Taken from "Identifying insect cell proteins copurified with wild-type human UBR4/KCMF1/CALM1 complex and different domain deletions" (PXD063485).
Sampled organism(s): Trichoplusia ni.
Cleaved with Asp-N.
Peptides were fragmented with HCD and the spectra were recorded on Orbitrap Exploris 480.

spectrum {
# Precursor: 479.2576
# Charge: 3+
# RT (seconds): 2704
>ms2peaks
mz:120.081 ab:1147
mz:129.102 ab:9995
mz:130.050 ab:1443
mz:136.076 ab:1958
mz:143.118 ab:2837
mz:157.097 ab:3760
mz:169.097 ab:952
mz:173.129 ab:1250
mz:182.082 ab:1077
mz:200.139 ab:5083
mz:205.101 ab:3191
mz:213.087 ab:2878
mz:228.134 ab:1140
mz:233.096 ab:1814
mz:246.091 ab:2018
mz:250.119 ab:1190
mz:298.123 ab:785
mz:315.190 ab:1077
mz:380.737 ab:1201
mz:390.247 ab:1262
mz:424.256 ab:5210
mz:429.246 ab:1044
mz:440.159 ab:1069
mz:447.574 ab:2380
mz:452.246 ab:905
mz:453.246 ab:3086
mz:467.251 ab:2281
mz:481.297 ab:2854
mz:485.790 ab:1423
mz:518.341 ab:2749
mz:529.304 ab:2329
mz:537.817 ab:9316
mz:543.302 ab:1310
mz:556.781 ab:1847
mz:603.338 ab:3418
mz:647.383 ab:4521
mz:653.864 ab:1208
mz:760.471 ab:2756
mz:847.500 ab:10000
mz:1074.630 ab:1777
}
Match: [Acetyl]-STMNISIEKKRS - 0.99
Mods: acetylation on the N-terminus; Error: +0.6 ppm; Intensity explained: 60%; Backbone bonds with an ion: 8 of 11; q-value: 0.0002; Protein match: Methyl-CpG-binding domain protein 3 isoform X1 (LOC113503588, A0A7E5WKY0); Position in protein: 2-13; Organism: Trichoplusia ni
Peak annotations:
  130.050 b(1)
  200.139 internal NI-CO
  205.101 internal TM-CO
  213.087 b(2)-H2O
  228.134 internal NI
  233.096 internal TM
  246.091 internal MN
  315.190 y(5)-H2O²⁺
  380.737 y(6)²⁺
  390.247 y(3)
  424.256 y(7)²⁺
  518.341 y(4)
  529.304 y(9)-NH3²⁺
  537.817 y(9)²⁺
  603.338 y(10)²⁺
  647.383 y(5)
  653.864 y(11)²⁺
  760.471 y(6)
  847.500 y(7)
  1074.630 y(9)